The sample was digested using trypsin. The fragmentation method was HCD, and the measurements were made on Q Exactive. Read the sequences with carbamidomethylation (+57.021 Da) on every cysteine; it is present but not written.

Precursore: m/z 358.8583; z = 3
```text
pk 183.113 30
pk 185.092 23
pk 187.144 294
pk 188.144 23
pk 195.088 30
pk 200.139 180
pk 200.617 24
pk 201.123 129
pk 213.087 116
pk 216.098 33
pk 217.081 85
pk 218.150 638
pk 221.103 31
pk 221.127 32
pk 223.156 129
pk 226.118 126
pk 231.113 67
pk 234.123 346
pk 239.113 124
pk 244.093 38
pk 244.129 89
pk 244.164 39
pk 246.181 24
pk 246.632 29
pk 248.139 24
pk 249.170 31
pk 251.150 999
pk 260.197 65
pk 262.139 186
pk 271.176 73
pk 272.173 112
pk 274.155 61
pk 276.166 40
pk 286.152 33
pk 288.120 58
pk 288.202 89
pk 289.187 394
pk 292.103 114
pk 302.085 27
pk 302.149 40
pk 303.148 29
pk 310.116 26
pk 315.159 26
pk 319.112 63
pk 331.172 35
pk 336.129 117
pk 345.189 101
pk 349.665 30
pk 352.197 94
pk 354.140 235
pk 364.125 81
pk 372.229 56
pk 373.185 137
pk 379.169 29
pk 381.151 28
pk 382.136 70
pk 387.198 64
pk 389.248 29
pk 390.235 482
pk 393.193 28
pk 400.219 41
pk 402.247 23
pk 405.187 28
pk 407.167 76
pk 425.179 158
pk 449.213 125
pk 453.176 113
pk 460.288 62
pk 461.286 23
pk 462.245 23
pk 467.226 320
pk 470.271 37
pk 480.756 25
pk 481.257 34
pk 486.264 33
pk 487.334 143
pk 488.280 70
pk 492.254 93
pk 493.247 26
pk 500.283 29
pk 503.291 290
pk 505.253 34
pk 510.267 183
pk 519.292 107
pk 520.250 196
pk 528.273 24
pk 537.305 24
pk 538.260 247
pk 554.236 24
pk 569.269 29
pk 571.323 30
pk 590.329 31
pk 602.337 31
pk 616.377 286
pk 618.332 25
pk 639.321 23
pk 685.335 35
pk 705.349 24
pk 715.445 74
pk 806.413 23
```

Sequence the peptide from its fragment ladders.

Precursor at m/z 358.8583 and 3+, hence neutral mass 1073.553 Da.

From the C-terminus, the y series, with water plus one proton (19.018) as its origin:
y2 218.150: +199.132 = a gap, perhaps A + K
y3 289.187: +71.037 = A
y4 390.235: +101.048 = T
y5 537.305: +147.070 = F
Subtracting the last y ion from MH+: 537.26 = a stretch that the mass alone does not identify

Take a proton (1.007) as the start and read the b series from the N-terminus:
b2 251.150: +250.143 = a gap, perhaps H + L/I
b3 352.197: +101.047 = T
b4 467.226: +115.029 = D
b5 538.260: +71.034 = A
b6 685.335: +147.075 = F

Reading, N- to C-terminus: [gap 250.143]TDAFTA[gap 199.132] (unresolved stretches are given as masses).

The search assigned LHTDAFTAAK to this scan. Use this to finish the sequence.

- LH: calculated 250.143, observed 250.143
- AK: calculated 199.132, observed 199.132
The peptide's calculated mass is 1073.551 Da.

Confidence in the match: secure, 99%
Assigned peaks:
200.14,y2-H2O+
201.12,y2-NH3+
217.08,int. TD
218.15,y2+
221.10,int. HT-H2O
223.16,a2+
226.12,int. TAA-H2O
239.11,int. HT
244.13,int. TAA
251.15,b2+
271.18,y3-H2O+
288.12,int. TDA
289.19,y3+
336.13,int. HTD-H2O
352.20,b3+
354.14,int. HTD
372.23,y4-H2O+
390.24,y4+
425.18,int. HTDA
449.21,b4-H2O+
467.23,b4+
510.27,a5+
519.29,y5-H2O+
520.25,b5-H2O+
537.31,y5+
538.26,b5+
590.33,y6-H2O+
685.34,b6+
705.35,y7-H2O+
806.41,y8-H2O+